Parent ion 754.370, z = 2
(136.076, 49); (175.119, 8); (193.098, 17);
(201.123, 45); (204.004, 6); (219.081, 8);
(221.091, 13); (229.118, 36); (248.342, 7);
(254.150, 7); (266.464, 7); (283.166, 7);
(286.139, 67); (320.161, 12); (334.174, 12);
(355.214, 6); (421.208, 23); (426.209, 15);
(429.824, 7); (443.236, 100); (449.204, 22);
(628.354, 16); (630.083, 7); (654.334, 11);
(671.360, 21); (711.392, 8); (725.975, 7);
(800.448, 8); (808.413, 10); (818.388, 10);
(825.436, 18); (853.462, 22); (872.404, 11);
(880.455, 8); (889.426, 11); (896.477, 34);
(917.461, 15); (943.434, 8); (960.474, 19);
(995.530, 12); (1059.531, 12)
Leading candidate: DLGYVAAM[Oxidation]GK[Carbamyl]PGGGR
Assignment confidence: 90%
Chemical formula: C63H102N20O21S | Share of listed intensity explained: 76% | Species: Salpingoeca rosetta | Measured neutral mass: 1506.725 Da | Order not shown by the fragments: D1-L2, G9-K10, P11-G14
What each peak is:
136.076 → Imm-Y
175.119 → y1
193.098 → internal GY-28
201.123 → a2
219.081 → internal AM[Oxidation]
221.091 → internal GY
229.118 → b2
286.139 → b3
320.161 → internal GYV
334.174 → internal LGY
421.208 → a4
426.209 → y5-17
443.236 → y5
449.204 → b4
654.334 → y7-17
671.360 → y7
818.388 → y8
825.436 → y9-64
872.404 → y9-17
889.426 → y9
943.434 → y10-17
960.474 → y10
995.530 → y11-64
1059.531 → y11

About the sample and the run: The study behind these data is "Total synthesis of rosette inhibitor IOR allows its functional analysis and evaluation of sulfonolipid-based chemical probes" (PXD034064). The study examines the function and protein binding partners of the bacterial sulfonolipid IOR-1A, an inhibitor of rosette formation in the choanoflagellate Salpingoeca rosetta. Synthetic photoaffinity IOR probes were applied to live cells or lysates of S. rosetta and of the bacteria Algoriphagus machipongonensis and Echinicola pacifica. After UV crosslinking, probe-bound proteins were enriched and identified by chemical proteomics. Proteins were proteolysed with trypsin.